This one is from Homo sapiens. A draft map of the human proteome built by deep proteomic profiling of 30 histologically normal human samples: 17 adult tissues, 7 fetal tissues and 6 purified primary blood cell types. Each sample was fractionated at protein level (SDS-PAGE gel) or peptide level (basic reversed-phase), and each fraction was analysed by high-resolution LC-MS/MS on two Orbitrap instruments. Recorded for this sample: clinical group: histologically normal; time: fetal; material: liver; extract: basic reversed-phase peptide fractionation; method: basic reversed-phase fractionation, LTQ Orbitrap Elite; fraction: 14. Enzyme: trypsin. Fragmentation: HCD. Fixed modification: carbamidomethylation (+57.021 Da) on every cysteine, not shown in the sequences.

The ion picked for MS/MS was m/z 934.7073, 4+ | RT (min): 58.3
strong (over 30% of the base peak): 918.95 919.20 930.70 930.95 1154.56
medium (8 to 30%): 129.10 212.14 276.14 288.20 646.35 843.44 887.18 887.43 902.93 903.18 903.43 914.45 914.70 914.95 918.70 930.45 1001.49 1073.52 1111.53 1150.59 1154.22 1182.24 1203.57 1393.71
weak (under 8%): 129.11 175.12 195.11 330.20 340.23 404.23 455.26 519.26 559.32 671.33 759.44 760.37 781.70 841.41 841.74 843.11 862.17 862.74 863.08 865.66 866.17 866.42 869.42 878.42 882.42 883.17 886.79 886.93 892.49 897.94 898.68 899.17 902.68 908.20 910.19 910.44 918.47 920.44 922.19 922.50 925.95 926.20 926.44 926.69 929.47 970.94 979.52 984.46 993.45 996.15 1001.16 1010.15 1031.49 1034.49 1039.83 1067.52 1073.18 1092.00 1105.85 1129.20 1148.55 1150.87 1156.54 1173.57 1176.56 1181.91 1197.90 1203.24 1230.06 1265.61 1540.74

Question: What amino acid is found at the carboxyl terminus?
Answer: Arginine [R].

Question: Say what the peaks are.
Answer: 175.12 (y1 +R), 288.20 (y2 +L), 559.32 (y5 +AAE), 646.35 (y6 +S), 759.44 (y7 +I), 922.50 (y8 +Y), 979.52 (y9 +G), 1150.59 (y11 +GN), 1265.61 (y12 +D), 1393.71 (y13 +K), 843.11 (y22^3), 1001.16 (y26^3), 1073.18 (y28^3 +TD), 1111.53 (y29^3 +D), 1154.22 (y30^3 +K), 1203.24 (y31^3 +M[+15.9949]), 902.68 (y31^4), 276.14 (b2 +KM[+15.9949]), 404.23 (b3 +K), 519.26 (b4 +D), 781.70 (b19^3), 862.74 (b21^3 +KD), 869.42 (y16-17^2), 212.14 (b2-64), 340.23 (b3-64), 455.26 (b4-64), 671.33 (b6-64), 918.70 (prec-64^4), 930.45 (prec-17^4), 843.44 (y22^3 13C), 863.08 (b21^3 13C), 902.93 (y31^4 13C), 903.18 (y31^4 13C2), 903.43 (y31^4 13C3), 930.70 (prec-17^4 13C), 930.95 (prec-17^4 13C2), 1001.49 (y26^3 13C), 1073.52 (y28^3 13C), 1154.56 (y30^3 13C), 1203.57 (y31^3 13C)

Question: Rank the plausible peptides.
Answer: KM[+15.9949]KDTDSEEEIREAFRVFDKDGNGYISAAELR
Posterior probability: 99%
Alternative assignments: none found